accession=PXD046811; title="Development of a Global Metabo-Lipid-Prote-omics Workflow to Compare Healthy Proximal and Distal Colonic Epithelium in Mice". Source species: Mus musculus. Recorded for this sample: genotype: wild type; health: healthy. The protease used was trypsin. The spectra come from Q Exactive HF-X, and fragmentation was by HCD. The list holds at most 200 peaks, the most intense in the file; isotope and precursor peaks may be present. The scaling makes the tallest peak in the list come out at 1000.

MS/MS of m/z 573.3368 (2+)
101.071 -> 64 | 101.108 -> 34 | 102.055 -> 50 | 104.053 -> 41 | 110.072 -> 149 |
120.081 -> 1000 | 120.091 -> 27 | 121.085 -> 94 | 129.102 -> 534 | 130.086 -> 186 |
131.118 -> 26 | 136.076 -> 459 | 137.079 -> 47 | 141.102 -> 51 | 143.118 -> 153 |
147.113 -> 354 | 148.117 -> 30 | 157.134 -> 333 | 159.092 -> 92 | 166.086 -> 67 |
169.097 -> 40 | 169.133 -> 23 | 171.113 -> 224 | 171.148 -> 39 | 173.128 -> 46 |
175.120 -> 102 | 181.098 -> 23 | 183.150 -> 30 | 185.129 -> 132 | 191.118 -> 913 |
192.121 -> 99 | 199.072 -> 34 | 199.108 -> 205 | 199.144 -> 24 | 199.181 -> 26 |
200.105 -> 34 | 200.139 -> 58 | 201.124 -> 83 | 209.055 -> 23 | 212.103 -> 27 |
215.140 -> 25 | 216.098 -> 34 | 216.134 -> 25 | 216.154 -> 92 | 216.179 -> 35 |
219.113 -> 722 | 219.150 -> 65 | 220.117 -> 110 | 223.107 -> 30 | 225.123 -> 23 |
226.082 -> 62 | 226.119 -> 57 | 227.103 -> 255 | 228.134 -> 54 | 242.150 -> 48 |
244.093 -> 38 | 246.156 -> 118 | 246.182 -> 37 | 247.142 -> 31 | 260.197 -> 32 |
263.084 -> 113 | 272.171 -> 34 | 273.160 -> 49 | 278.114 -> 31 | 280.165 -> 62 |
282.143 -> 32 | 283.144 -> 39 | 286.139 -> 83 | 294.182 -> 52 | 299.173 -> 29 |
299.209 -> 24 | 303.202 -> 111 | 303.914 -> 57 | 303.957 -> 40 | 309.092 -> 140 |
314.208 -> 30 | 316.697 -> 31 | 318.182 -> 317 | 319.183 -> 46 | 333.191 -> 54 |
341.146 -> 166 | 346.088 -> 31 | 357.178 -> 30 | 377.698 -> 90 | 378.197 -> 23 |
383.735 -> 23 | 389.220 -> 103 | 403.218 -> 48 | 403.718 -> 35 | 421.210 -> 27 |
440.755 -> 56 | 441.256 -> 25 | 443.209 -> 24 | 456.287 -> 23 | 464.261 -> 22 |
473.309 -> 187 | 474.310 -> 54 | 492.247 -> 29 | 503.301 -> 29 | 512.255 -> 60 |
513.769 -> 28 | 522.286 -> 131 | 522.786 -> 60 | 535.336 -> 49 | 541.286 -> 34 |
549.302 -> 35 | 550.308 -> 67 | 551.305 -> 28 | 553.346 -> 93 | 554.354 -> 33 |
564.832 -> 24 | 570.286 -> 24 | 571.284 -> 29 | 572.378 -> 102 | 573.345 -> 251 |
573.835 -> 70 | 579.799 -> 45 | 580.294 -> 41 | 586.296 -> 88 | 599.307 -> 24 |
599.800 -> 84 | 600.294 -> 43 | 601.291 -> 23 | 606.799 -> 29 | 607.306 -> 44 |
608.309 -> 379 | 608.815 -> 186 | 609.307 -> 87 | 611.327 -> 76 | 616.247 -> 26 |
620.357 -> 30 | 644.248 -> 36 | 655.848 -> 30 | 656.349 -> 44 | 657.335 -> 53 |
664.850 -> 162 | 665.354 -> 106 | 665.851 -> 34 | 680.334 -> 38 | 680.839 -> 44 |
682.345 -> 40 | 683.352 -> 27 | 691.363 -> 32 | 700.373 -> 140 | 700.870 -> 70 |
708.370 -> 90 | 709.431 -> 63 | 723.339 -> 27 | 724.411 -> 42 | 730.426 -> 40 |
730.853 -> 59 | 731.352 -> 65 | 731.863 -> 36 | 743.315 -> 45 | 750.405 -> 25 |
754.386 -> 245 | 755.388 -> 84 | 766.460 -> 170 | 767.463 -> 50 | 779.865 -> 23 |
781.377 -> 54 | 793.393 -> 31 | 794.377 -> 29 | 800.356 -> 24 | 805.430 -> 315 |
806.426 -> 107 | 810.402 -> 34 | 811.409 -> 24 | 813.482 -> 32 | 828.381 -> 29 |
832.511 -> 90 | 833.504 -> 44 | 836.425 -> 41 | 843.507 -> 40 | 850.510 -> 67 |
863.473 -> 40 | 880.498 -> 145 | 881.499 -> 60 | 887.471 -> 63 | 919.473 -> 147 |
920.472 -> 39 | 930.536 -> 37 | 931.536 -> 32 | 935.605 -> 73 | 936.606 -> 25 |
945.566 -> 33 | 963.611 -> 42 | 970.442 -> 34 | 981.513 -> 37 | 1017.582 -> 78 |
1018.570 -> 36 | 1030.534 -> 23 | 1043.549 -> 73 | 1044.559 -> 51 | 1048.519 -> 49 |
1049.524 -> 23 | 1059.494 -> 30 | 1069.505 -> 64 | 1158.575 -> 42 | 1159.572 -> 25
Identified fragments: 147.113 y1 | 333.191 y2 | 503.301 y4 | 843.507 y8 | 930.536 y9 | 1017.582 y10 | 216.134 b2 | 813.482 b9 | 129.102 y1-18 | 130.086 y1-17 | 199.108 b2-17 | 286.139 b3-17 | 200.105 b5-18^2 | 101.108 a1 | 564.832 prec-17^2 | 159.092 Imm-W | 148.117 y1 isotope | 931.536 y9 isotope
Ranking:
1. KSSGGLLGLWK: 0.90
Mods: none
Formula: C53H88N14O14
Precursor mass error: -1.2 ppm
Matched intensity: 11%
Bond coverage: 6 of 10
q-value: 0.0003
Protein: Pleckstrin homology domain-containing family O member 2 (Plekho2, Q8K124)
Location: 27-37